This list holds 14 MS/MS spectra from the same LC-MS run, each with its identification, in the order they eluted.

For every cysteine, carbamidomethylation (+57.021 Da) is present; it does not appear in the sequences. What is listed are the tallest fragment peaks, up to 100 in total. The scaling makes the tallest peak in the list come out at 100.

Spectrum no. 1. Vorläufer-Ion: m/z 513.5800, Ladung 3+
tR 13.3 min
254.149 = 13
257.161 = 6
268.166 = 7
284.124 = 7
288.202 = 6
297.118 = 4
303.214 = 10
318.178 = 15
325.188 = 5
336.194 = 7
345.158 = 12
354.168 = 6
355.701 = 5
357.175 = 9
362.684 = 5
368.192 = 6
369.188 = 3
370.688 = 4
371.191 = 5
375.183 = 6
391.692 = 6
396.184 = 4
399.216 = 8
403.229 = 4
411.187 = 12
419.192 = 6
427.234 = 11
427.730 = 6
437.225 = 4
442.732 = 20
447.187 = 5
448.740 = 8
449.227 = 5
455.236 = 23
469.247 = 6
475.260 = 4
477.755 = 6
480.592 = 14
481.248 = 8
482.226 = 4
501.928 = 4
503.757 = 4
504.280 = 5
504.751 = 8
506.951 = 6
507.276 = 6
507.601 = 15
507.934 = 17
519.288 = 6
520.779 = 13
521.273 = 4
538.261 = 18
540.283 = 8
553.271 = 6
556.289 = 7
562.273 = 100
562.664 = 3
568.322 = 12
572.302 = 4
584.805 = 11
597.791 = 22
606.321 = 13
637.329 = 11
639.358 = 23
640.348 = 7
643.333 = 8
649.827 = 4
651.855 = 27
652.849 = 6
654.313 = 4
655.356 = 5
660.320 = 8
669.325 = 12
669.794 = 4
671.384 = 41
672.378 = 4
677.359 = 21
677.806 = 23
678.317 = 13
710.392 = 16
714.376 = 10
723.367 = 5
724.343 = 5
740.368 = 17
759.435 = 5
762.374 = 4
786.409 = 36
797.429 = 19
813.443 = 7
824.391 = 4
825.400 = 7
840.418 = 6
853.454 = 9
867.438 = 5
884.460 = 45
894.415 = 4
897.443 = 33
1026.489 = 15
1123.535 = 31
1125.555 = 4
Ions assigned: y2 +KR (303.21), y4 +SE (519.29), y5 +S (606.32), y6 +A (677.36), y7 +Y (840.42), y8 +G (897.44), y8^2 (449.23), y9 +E (1026.49), y10 +P (1123.54), y10^2 (562.27), y11^2 +A (597.79), y12^2 +C (677.81), b3 +ALC (345.16), y10-18^2 (553.27), int PEG (284.12), int PEGY (447.19)
Call: ALCAPEGYASSEKR
Certainty: 0.99
Probable co-eluting peptide: QLEGAGVSSAAIHGNK/3 at m/z 513.60, with y3 (318.18), b3 (371.19), y4 (455.24), y5 (568.32), y6 (639.36), y7 (710.39), y8 (797.43), y9 (884.46)

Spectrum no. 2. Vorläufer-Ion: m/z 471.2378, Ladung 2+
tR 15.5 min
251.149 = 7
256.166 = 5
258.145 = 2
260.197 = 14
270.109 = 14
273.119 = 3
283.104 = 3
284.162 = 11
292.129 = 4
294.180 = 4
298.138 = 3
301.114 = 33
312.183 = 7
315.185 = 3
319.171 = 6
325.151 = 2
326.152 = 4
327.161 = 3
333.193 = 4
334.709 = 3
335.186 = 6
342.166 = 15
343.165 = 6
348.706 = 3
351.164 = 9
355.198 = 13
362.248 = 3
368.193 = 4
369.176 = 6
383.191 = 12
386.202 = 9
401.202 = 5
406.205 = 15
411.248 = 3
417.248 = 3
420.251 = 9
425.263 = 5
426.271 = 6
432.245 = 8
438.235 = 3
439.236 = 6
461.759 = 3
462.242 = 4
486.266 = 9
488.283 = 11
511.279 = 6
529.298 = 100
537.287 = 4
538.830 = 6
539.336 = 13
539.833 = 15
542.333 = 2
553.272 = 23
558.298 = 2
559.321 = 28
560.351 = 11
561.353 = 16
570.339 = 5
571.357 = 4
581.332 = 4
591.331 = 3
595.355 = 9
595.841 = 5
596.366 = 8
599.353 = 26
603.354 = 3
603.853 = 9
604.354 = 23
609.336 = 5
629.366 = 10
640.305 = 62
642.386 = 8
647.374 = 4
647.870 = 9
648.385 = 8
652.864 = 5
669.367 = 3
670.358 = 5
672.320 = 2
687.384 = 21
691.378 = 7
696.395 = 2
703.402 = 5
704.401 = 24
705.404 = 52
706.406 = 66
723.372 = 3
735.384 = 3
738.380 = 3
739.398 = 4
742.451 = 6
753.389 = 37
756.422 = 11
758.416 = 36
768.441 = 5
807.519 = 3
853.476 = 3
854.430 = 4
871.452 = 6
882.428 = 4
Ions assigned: y3 +GSR (319.17), y4 +S (406.21), y5 +F (553.27), y6 +S (640.31), y7 +L (753.39), y8 +T (854.43), y7-18 (735.38), y7-18^2 (368.19), b3-18 (284.16)
Call: STLSFSGSR
Certainty: 0.99

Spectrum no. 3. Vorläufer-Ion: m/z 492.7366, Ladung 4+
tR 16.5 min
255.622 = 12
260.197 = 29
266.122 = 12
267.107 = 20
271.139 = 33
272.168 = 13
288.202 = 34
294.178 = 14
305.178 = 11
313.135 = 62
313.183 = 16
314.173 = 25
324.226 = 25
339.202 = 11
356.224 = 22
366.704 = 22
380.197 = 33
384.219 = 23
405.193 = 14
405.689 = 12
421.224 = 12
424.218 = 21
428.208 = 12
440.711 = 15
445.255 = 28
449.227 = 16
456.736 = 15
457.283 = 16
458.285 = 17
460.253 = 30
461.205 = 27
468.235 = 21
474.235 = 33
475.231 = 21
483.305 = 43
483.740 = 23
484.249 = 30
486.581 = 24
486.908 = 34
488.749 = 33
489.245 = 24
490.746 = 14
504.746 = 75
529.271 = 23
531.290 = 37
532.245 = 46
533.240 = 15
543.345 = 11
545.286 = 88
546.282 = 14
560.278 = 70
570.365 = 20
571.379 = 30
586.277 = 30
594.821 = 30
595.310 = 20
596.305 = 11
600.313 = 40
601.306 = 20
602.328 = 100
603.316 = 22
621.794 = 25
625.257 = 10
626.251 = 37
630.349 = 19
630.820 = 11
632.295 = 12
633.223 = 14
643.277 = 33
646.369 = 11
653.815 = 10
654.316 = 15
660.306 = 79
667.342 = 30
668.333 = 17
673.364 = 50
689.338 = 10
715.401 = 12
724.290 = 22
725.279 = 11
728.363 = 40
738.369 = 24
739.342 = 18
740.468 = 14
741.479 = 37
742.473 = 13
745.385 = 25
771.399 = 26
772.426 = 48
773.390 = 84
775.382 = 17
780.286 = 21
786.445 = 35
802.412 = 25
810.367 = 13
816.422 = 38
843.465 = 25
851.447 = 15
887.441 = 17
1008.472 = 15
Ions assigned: y6^2 (366.70), y7^2 +D (424.22), y8^2 +E (488.75), y9^2 +L (545.29), y10^2 +V (594.82), y12^3 +DF (484.25), b5 (633.22), b6 +F (780.29), b14-18^2 (810.37)
Call: NKDCDFVLEDQSVSRR
Certainty: 0.90
Probable co-eluting peptide: AAAGIAAGDLR/2 at m/z 493.28, with b4 (271.14), y2 (288.20), b5 (384.22), y4 (460.25), y5 (531.29), y7 (715.40), y8 (772.43), y9 (843.47)

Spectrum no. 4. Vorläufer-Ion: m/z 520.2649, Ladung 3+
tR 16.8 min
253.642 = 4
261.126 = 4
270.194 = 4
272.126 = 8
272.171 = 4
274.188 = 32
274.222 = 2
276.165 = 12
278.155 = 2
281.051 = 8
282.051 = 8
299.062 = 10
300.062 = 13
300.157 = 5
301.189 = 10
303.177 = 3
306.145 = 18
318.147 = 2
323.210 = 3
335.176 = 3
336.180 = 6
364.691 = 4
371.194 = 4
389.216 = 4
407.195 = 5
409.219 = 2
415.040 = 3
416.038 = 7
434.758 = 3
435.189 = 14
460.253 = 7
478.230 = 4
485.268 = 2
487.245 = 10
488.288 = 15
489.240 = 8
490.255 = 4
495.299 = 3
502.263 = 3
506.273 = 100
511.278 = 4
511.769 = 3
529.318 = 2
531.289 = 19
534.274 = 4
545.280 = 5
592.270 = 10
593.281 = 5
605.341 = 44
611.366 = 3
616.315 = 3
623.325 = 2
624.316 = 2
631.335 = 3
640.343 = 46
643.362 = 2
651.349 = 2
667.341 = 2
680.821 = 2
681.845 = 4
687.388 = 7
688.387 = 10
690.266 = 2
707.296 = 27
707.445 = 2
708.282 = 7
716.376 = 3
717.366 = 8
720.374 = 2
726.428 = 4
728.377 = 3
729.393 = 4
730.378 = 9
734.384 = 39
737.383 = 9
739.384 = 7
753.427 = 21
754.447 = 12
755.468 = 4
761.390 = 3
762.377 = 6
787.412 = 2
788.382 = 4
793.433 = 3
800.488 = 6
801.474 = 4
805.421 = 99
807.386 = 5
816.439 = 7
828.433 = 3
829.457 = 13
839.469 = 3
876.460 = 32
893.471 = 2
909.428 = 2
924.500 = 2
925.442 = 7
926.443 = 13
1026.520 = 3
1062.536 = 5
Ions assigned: y2 +TR (276.17), y4 +SD (478.23), y5 +N (592.27), y6 +D (707.30), b2 +RI (270.19), b6 (640.34), b7 +I (753.43), y6-17 (690.27)
Call: RIPGTDIVDNSDTR
Certainty: 0.90

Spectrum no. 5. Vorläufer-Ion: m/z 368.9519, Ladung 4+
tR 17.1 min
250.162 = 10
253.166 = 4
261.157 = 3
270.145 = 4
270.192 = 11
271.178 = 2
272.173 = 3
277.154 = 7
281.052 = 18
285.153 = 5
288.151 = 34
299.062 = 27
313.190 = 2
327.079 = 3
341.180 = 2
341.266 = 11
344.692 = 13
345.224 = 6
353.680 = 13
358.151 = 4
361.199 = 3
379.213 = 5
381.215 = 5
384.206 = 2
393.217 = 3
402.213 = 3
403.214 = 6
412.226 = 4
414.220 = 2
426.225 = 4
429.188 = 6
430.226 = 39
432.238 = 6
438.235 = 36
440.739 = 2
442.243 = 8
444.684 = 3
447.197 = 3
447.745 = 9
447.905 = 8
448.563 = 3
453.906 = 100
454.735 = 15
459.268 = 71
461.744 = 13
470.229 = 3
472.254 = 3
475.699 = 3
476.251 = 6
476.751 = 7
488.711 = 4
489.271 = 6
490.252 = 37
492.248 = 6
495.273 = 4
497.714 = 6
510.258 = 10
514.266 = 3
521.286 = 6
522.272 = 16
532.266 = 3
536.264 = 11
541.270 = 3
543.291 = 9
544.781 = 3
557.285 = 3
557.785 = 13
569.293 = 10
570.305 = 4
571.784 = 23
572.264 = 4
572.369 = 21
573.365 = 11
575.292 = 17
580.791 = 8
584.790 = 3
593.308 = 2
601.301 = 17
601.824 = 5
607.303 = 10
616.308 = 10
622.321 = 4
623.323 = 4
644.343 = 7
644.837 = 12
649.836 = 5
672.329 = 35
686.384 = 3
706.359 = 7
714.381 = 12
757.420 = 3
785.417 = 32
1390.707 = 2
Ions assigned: y3 +YAK (381.22), y4 +G (438.24), y5 +H (575.29), y5^2 (288.15), y6^2 +I (344.69), y9^2 +RDE (544.78), y11^2 +SL (644.84), y11^3 (430.23), y12^3 +A (453.91), b5^2 (271.18), b7 +DE (785.42), b7^2 (393.22), y9-17^2 (536.26), b7-18^2 (384.21), a7 (757.42), int HGY (358.15), int HGYA (429.19), int SLRD (472.25), int LRDE (514.27)
Call: LASLRDEIHGYAK
Certainty: 0.99

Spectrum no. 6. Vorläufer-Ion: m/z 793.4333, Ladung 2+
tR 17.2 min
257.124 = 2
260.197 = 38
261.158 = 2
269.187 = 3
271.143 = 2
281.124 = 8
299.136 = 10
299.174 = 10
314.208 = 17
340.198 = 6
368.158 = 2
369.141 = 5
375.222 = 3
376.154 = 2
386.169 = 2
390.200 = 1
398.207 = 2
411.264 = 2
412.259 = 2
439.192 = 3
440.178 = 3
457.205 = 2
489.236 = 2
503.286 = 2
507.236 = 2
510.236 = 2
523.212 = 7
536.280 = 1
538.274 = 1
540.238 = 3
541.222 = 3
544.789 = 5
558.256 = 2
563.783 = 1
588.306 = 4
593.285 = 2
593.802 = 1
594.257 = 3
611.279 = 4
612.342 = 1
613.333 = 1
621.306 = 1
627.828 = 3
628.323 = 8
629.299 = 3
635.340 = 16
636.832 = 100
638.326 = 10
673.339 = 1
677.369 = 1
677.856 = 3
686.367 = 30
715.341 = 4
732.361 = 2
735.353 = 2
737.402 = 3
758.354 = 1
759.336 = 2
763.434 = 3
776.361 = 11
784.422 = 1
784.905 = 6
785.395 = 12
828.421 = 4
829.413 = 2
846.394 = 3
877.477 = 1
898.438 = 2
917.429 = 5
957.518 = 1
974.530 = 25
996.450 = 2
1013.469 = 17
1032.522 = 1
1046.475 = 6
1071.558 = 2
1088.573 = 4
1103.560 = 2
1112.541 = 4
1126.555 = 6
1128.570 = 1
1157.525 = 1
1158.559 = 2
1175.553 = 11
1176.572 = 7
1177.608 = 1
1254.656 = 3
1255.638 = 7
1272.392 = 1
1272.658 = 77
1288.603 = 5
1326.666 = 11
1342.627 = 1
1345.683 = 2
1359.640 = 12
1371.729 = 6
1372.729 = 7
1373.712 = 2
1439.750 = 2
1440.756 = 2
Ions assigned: y2 +IK (260.20), y3 +D (375.22), y5 +PY (635.34), y6 +K (763.43), y7 +N (877.48), y8 +P (974.53), y9 +N (1088.57), y9^2 (544.79), y10^2 +S (588.31), y11 +P (1272.66), y11^2 (636.83), y12 +V (1371.73), y12^2 (686.37), b3 +TIV (314.21), b4 +P (411.26), b12 (1326.67), b13 +I (1439.75), y9-17^2 (536.28), y11-18 (1254.66), y11-17 (1255.64), y11-18^2 (627.83), y11-17^2 (628.32), y12-17^2 (677.86), p-18^2 (784.42), int PSN-18 (281.12), int PSN (299.14), int PNK (340.20), int PYDI (489.24), int PSNPNK (638.33), int PNKPYD (715.34), y12 isotope (1372.73), b13 isotope (1440.76)
Call: TIVPSNPNKPYDIK
Certainty: 0.99
Probable co-eluting peptide: VQALEEANNDLENK/2 at m/z 793.89, with b3 (299.17), y3 (390.20), y4 (503.29), y7 (846.39), y8 (917.43), y9 (1046.48), y11 (1288.60), y12 (1359.64)

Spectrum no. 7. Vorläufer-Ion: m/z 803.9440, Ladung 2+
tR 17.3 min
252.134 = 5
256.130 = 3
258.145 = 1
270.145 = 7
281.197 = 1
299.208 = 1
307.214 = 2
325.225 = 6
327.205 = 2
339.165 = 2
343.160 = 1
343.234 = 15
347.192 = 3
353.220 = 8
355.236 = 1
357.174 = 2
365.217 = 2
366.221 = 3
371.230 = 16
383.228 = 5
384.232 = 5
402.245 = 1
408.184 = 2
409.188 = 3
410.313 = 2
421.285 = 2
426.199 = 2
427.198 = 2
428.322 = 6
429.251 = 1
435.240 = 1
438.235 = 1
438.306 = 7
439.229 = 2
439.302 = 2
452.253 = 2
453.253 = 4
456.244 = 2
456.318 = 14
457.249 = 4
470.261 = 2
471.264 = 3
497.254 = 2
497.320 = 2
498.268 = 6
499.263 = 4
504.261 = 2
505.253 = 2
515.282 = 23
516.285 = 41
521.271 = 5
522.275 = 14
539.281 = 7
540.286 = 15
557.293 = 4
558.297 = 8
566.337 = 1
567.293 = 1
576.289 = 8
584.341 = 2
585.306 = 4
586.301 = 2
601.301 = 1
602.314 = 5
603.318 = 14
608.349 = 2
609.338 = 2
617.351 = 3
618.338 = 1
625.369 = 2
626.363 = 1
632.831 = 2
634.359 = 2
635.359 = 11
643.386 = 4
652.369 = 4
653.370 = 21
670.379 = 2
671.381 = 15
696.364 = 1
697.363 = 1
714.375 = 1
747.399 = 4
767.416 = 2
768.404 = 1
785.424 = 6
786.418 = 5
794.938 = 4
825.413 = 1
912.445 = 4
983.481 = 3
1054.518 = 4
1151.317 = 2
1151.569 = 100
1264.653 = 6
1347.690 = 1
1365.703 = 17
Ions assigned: y5 (609.34), y7 +SE (825.41), y8 +S (912.45), y9 +A (983.48), y10 +A (1054.52), y11 +P (1151.57), y11^2 (576.29), y12 +I (1264.65), y12^2 (632.83), y13 +T (1365.70), y14^2 +K (747.40), b3 +LKT (343.23), b4 +I (456.32), y13-18 (1347.69), b3-18 (325.23), b4-18 (438.31), b8-17^2 (383.23), a4 (428.32), p-18^2 (794.94), int IPAA (353.22)
Call: LKTIPAASSEYTVAR
Certainty: 0.99

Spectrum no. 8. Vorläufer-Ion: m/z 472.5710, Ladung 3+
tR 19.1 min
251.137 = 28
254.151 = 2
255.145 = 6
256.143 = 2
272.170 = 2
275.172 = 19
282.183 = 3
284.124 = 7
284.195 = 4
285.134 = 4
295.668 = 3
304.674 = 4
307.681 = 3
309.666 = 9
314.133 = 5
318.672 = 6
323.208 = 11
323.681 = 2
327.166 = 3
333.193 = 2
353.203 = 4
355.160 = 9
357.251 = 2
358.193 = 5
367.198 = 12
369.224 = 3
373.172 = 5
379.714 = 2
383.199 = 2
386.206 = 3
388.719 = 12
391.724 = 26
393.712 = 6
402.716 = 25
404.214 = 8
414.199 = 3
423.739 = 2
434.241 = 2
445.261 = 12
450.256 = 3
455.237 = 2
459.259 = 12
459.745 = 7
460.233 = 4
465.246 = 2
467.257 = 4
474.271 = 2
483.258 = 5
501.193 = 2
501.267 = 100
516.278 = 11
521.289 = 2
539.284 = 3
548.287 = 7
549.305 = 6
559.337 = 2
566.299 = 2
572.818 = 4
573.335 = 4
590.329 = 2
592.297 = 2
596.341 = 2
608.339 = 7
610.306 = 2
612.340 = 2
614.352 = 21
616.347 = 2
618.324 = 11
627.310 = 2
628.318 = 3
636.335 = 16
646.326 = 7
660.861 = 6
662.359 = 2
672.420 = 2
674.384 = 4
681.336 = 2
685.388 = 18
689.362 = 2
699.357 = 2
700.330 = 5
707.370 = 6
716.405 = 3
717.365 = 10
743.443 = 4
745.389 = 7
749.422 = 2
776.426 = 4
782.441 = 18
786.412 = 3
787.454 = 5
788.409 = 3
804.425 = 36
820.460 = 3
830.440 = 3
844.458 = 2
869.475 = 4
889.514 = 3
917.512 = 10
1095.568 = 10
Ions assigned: y3 +LPK (357.25), y5 +EC (646.33), y6 +A (717.37), y7 +A (788.41), b5 (628.32), b6 +A (699.36), y6-17 (700.33), b5-18 (610.31), b6-18 (681.34)
Call: EKPWSAAECLPK
Certainty: 0.90

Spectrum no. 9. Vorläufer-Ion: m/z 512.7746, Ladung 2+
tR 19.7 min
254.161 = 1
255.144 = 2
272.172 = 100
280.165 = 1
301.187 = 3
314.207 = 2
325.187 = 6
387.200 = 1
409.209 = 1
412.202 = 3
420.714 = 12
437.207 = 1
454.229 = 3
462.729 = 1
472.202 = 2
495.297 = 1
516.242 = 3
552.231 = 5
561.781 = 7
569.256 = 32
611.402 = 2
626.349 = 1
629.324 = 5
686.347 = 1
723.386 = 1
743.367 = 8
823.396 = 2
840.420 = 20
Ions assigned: y2 +PR (272.17), y3 +D (387.20), y4 +E (516.24), y5 +L (629.32), y6 +N (743.37), y7 +P (840.42), y7^2 (420.71), y2-18 (254.16), y2-17 (255.14), y7-17 (823.40), y7-17^2 (412.20), int LPN (325.19), int PNLE (454.23), int NLED (472.20), int PNLED (569.26)
Call: ALPNLEDPR
Certainty: 0.99

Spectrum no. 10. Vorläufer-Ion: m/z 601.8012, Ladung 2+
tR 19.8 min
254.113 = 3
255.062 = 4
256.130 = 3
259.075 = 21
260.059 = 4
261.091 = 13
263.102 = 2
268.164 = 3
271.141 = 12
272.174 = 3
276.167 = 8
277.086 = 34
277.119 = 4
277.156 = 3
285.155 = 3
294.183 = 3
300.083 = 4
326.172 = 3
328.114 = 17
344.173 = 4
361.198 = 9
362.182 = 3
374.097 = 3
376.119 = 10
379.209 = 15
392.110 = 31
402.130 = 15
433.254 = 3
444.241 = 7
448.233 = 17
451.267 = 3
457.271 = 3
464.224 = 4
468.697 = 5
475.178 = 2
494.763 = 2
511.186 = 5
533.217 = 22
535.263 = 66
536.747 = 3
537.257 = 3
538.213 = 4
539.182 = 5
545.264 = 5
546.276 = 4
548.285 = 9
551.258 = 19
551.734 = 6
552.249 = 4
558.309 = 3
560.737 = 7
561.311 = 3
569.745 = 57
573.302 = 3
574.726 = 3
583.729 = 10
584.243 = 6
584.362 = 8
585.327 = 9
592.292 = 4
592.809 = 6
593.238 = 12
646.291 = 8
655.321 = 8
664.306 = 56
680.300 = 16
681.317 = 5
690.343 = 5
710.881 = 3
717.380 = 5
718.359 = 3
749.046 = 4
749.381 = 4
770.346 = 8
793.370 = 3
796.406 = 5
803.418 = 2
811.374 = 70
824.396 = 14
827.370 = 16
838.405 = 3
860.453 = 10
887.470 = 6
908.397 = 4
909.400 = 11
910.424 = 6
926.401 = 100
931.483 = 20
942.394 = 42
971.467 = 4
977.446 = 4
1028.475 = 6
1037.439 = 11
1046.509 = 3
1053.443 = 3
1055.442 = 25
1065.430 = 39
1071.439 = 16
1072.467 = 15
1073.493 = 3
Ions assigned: y3 +FGR (379.21), y5 +FE (655.32), y6 +D (770.35), y8^2 +YR (545.26), b2 +IY (277.16), b3 +R (433.25), b4 +D (548.29), b6 +FE (824.40), b7 +F (971.47), b8 +G (1028.48), y3-17 (362.18), y8-17^2 (536.75), a6 (796.41)
Call: IYRDFEFGR
Certainty: 0.90
Probable co-eluting peptide: M[Oxidation]EDFESSWR/2 at m/z 601.74, with b2 (277.09), y2 (361.20), y3 (448.23), y4 (535.26), b4 (539.18), y5 (664.31), y6 (811.37), y7 (926.40), y8 (1055.44)

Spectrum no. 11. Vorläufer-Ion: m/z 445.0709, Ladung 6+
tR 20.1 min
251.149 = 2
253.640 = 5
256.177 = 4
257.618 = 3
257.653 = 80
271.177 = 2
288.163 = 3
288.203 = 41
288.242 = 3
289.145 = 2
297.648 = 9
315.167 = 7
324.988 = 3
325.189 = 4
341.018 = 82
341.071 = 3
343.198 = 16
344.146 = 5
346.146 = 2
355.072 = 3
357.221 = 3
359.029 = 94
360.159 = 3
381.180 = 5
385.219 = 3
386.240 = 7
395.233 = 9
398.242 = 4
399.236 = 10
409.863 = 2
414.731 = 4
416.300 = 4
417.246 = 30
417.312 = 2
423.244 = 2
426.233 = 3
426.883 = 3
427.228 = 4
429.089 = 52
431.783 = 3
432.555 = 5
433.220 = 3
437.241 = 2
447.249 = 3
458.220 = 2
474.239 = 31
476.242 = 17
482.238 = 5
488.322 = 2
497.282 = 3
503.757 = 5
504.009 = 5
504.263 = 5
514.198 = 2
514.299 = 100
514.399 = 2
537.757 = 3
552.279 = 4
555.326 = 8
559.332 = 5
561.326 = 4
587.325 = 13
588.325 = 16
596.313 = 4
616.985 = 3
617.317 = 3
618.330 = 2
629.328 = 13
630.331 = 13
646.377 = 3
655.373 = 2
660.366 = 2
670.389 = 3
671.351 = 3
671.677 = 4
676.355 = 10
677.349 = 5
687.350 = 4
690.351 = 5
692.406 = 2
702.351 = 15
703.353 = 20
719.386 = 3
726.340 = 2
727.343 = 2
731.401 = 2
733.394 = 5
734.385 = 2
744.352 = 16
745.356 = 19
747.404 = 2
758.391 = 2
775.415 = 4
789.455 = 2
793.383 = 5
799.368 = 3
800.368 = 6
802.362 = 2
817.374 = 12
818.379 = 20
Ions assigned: y3 +IRK (416.30), y5 +ED (660.37), y6 +A (731.40), y7^2 +P (414.73), y11^2 (655.37), y11^3 (437.24), y15^3 (616.99), y16^3 +Y (671.35), b2 +VR (256.18), b3 +E (385.22), b5 +LG (555.33), y4-17 (514.30), y4-17^2 (257.65), a3 (357.22), int REL (399.24), y15^3 isotope (617.32)
Call: VRELGVYCEIHRPDLPAEDIRK
Certainty: 0.90

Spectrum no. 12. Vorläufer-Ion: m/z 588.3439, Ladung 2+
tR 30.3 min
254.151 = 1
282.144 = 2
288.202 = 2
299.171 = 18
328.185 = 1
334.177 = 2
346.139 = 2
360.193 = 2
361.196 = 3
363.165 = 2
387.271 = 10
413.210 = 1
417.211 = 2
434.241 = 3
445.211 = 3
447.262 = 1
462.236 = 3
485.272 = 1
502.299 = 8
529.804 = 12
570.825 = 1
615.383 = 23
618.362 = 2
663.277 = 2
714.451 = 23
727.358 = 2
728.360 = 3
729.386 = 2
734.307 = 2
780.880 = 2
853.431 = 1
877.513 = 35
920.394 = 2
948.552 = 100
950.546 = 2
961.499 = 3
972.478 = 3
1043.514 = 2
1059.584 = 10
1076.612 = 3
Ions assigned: y2 +LR (288.20), y3 +V (387.27), y4 +D (502.30), y5 +L (615.38), y6 +V (714.45), y7 +Y (877.51), y8 +A (948.55), y9 +Q (1076.61), b3 +VQA (299.17), b4 +Y (462.24), y4-17 (485.27), y9-17 (1059.58), y9-18^2 (529.80), b3-17 (282.14), b4-17 (445.21), a4 (434.24), int VLD (328.19), int AYV (334.18), int QAY (363.17), int AYVL (447.26)
Call: VQAYVLDVLR
Certainty: 0.99
Probable co-eluting peptide: REDFDAWVQPFVQK/3 at m/z 588.96, with y5 (618.36), b5 (663.28), b6 (734.31), b7 (920.39)

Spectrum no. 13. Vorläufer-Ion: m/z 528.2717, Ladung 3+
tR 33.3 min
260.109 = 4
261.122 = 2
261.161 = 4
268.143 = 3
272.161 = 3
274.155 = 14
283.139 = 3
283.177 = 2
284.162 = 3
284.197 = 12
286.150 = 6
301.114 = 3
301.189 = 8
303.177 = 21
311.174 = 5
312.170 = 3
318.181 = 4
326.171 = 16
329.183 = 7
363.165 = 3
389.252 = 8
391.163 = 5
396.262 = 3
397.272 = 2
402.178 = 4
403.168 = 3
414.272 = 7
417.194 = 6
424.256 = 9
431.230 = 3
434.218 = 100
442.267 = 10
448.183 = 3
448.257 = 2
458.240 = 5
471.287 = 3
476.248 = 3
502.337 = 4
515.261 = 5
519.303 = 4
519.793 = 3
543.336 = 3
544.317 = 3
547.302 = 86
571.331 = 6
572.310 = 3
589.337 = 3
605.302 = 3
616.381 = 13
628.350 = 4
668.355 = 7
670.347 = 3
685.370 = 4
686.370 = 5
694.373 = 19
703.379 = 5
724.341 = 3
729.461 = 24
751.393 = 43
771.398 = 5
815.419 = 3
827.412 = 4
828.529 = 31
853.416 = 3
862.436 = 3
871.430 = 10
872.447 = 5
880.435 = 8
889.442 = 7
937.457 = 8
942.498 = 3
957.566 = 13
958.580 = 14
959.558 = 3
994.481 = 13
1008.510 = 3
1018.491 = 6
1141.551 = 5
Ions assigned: y2 +QR (303.18), y3 +M (434.22), y4 +I (547.30), y4^2 (274.16), y5 +F (694.37), y6 +G (751.39), y7 +E (880.44), y8 +G (937.46), y9 +G (994.48), y10 +F (1141.55), b3 +LGT (272.16), b4 +G (329.18), b5 +L (442.27), b6 +F (589.34), b8 +GG (703.38), b10 +EG (889.44), y2-17 (286.15), y3-17 (417.19), b4-18 (311.17), b5-18 (424.26), b6-18 (571.33), b7-18 (628.35), b8-18 (685.37), b10-18 (871.43), b11-18 (1018.49), a4 (301.19), a5 (414.27), int MQ (260.11), int LF (261.16), int GGEG (301.11), int GLF (318.18), int FGGE (391.16)
Call: LGTGLFGGEGFIMQR
Certainty: 0.99

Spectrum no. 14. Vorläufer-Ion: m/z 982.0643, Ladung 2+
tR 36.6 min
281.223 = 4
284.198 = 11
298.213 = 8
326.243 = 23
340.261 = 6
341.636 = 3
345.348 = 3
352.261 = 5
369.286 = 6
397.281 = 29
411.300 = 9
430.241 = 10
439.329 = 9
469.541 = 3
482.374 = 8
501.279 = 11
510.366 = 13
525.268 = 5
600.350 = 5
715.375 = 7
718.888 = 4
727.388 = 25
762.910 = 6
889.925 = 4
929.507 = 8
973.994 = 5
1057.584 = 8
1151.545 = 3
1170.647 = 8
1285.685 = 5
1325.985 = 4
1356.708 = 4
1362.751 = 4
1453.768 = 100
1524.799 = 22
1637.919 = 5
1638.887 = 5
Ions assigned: y4 (430.24), y5 +A (501.28), y6 +V (600.35), y7 +D (715.38), y9 +TL (929.51), y11 +LQ (1170.65), y12 +D (1285.69), y13 +A (1356.71), y14 +P (1453.77), y14^2 (727.39), y15 +A (1524.80), y15^2 (762.91), b3 +VLL (326.24), b4 +L (439.33), b5 +A (510.37), a5 (482.37), int LLA (298.21), int LLL (340.26), int LLLA (411.30), int PADLQ (525.27)
Call: VLLLAPADLQTLDVAPSAR
Certainty: 0.99

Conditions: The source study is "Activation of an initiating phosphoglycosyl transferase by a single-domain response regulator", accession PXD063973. The sample was sourced from Myxococcus xanthus DK 1622. Proteins were subjected to digestion with trypsin. Spectra from Orbitrap Exploris 480, fragmentation method HCD.